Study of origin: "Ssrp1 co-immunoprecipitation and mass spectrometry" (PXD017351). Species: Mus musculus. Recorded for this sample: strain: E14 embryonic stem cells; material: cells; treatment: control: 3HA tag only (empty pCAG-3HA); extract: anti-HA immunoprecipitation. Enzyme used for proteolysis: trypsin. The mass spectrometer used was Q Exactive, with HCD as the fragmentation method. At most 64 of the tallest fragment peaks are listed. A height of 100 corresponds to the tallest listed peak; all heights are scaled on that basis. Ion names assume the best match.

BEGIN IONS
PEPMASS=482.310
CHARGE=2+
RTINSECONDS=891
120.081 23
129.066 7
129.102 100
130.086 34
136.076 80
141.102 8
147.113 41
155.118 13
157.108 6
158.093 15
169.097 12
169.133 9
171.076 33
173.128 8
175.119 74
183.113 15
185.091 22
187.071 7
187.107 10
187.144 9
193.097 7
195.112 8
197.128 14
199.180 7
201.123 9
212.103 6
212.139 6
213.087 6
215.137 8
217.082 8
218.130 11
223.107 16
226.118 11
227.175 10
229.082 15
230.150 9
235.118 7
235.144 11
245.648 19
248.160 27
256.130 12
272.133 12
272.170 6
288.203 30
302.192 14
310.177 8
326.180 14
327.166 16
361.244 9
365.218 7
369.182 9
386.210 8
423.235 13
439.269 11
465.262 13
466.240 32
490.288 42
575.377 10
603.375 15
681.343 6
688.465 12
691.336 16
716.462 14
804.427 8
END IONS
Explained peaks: 147.113 -> y1, 248.160 -> y2, 361.244 -> y3, 490.288 -> b4, 245.648 -> b4++, 603.375 -> b5, 302.192 -> b5++, 716.462 -> b6, 129.102 -> y1-H2O, 130.086 -> y1-NH3, 230.150 -> y2-H2O, 575.377 -> a5, 688.465 -> a6
First choice: RVPHLLTK, probability 98%
Share of listed intensity explained: 32%
Backbone bonds with an ion: 4 of 7
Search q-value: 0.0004
Precursor neutral mass: 962.605 Da